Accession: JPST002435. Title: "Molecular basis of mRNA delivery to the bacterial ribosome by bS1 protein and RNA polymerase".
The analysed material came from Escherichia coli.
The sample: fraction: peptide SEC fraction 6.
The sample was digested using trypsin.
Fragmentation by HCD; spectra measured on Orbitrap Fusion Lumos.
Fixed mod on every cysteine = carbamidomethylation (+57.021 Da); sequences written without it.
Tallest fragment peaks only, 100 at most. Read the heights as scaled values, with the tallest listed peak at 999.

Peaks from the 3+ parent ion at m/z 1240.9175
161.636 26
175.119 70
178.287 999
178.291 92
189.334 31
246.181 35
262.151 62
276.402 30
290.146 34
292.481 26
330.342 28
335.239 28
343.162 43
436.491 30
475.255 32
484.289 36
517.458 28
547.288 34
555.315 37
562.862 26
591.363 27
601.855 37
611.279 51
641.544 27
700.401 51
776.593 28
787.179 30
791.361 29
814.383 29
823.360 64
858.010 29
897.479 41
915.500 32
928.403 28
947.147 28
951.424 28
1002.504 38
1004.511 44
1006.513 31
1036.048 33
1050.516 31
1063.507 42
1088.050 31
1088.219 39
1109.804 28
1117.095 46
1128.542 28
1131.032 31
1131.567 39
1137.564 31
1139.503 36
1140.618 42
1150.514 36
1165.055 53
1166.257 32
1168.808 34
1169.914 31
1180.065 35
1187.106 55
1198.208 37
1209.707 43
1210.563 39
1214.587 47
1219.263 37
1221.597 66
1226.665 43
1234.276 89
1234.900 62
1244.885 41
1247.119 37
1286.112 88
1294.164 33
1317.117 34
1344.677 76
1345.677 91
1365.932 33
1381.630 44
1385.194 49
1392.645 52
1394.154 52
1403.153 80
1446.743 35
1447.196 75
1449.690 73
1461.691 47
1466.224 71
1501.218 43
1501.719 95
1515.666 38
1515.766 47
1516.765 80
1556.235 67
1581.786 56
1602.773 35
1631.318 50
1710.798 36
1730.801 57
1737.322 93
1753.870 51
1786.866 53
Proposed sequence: KGDGFIECGNGQVVTWCIGHLLEQAQPDAYDSR
Conf.: 90%
Modifications: only the fixed ones | Chemical formula: C160H242N46O53S2 | Precursor error: +5.6 ppm | Bonds covered: 12 of 32 | Observed mass: 3719.731 Da | Order taken from the database: G2-D3, G4-V13, T15-L21, Q24-A25, P27-D28, A29-D31
Peak labels:
mz,ion
1286.112,b23(2+)
1449.690,b26(2+)
175.119,y1
1221.597,b22(2+)
823.360,y7
262.151,y2
1234.900,parent-H2O(3+)
1730.801,b16-H2O
1165.055,b21(2+)
1392.645,y12
611.279,y5
1461.691,b14
1198.208,y32(3+)
1710.798,y30(2+)
1150.514,y10
1180.065,y20(2+)
951.424,y8